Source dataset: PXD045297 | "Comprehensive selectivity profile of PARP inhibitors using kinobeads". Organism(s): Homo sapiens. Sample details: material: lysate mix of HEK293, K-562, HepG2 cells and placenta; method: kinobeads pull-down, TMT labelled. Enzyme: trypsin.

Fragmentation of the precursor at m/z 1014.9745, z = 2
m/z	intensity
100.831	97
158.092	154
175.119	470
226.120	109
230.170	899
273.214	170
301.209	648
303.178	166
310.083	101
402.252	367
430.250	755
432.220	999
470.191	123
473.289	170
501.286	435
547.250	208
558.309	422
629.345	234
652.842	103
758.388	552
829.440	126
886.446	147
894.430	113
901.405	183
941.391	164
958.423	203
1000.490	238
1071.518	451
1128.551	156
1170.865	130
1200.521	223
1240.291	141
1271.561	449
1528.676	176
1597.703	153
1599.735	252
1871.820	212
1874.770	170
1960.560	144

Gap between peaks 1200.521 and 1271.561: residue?
Gap: 71.040 | Match: alanine (A) | Residue mass: 71.037

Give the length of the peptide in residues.
Residues: 21.

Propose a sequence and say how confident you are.
1. [TMT6plex]-AEAGAEAGGGAGPGAEDEAGR | 0.99

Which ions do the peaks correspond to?
y1-NH3 (158.092); y1 (175.119); int. AGP (226.120); tag ion (230.170); a1 (273.214); b1 (301.209); y3 (303.178); a2 (402.252); b2 (430.250); y4 (432.220); int. PGAED (470.191); a3 (473.289); b3 (501.286); y5 (547.250); b4 (558.309); b5 (629.345); b6 (758.388); b8 (886.446); y9 (901.405); y10-NH3 (941.391); y10 (958.423); b10 (1000.490); b11 (1071.518); b12 (1128.551); y14 (1200.521); y15 (1271.561); y18 (1528.676)

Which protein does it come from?
17-beta-hydroxysteroid dehydrogenase type 1 (HSD17B1, P14061), residues 292 to 312.

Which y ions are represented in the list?
y1, y3, y4, y5, y9, y10, y14, y15 and y18.

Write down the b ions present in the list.
b1, b2, b3, b4, b5, b6, b8, b10, b11 and b12.

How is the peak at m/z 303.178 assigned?
m/z 303.178: y3, the last 3 residues (AGR), charge 1+.